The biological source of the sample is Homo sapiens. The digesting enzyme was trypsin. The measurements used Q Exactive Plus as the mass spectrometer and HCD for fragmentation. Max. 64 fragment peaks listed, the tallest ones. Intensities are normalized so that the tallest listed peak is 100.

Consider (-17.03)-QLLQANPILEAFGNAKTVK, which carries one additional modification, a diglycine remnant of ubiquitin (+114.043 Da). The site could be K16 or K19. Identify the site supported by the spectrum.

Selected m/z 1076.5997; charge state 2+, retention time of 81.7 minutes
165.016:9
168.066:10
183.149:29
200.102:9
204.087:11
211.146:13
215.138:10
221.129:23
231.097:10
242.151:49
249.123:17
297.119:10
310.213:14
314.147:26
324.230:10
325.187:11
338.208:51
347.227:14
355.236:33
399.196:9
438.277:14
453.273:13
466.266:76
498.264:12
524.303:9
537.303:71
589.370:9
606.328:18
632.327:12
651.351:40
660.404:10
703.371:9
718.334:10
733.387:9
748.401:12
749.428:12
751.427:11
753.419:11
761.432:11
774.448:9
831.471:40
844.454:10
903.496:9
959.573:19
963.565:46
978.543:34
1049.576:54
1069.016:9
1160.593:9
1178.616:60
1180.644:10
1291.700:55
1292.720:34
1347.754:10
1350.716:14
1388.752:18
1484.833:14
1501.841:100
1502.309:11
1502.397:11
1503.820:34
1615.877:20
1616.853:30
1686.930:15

When tested against y3 at 347.227 and b16++ at 903.496, the placement at K16 holds and the placement at K19 does not. The residue carrying it is K16: (-17.03)-QLLQANPILEAFGNAK(+114.04)TVK.

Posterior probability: 0.99
Fragment assignments: y13 1501.841; b4 466.266; b5 537.303; y10 1178.616; y11 1291.700; y9 1049.576; b3 338.208; int. LQ 242.151; b6 651.351; y7 831.471; y8 978.543; int. LLQ 355.236; int. PI-CO 183.149; int. QAN 314.147; y14 1615.877; y15 1686.930; y3 347.227; y13-NH3 1484.833; a3 310.213; int. PILE 453.273; int. PI 211.146; b7 748.401; y13++ 751.427; int. NPI 325.187; int. PIL 324.230; b8-NH3 844.454; y5 660.404; int. QA 200.102; y10-H2O 1160.593; y6 774.448; y4 589.370; b16++ 903.496